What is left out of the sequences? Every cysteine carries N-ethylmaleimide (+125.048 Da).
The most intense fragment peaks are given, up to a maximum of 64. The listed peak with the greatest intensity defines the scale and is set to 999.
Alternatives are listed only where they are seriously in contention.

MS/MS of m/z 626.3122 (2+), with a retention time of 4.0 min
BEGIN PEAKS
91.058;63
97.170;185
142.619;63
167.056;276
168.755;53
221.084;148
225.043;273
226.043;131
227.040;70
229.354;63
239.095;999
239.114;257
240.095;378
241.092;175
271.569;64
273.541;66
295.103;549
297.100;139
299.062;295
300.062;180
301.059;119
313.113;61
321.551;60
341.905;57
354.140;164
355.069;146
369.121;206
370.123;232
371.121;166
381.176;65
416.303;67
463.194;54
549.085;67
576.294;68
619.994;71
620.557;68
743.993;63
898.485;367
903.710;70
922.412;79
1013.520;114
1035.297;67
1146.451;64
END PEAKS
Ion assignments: 898.485 y7; 1013.520 y8 +D; 239.114 b2 +TH; 354.140 b3 +D
ID: THDPNKQQQR (60%)

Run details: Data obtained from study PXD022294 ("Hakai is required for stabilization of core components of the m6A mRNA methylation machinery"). Source species: Drosophila melanogaster. The sample: strain: S2R+; material: cells; genotype: control knockdown (lacZ dsRNA). Digestion of the proteins employed trypsin. The measurements used Q Exactive Plus as the mass spectrometer and HCD for fragmentation.